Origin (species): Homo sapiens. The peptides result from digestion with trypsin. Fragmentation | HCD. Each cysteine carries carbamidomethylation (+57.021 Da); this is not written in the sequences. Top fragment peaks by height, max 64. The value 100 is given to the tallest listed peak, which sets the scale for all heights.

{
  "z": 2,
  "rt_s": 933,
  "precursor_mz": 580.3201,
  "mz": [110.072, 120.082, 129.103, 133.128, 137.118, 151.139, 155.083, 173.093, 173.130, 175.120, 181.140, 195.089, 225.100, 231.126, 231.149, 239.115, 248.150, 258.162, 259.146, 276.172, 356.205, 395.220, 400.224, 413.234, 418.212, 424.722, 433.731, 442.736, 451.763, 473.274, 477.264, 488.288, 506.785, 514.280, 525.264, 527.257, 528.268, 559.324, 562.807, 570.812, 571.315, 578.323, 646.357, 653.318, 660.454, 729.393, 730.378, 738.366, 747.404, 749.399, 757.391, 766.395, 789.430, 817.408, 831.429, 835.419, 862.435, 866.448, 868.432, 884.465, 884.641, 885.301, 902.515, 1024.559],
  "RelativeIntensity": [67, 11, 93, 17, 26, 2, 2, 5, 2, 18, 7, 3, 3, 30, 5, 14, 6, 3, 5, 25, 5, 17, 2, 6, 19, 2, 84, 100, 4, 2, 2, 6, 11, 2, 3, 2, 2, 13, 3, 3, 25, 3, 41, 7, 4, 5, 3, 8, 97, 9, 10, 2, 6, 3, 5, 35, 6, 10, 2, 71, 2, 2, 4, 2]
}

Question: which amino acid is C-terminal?
It is arginine (R).

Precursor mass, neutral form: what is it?
First m/z − 1.00728, then × 2: 1158.626 Da.

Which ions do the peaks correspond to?
y1 175.120, y4 488.288, y5 559.324, y6 646.357, y7 747.404, y8 884.465, y8^2 442.736, y9^2 506.785, b2 276.172, b3 413.234, b4 514.280, y3-NH3 400.224, y7-H2O 729.393, y7-NH3 730.378, y8-H2O 866.448, y8-H2O^2 433.731, b2-H2O 258.162, b2-NH3 259.146, b3-H2O 395.220, precursor-H2O^2 571.315, internal-HT 239.115, immonium H 110.072, immonium F 120.082

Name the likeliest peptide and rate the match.
FKHTSAALER (firm, 99%)

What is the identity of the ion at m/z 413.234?
The signal at m/z 413.234 is annotated b3: the first 3 residues (FKH), charge 1+.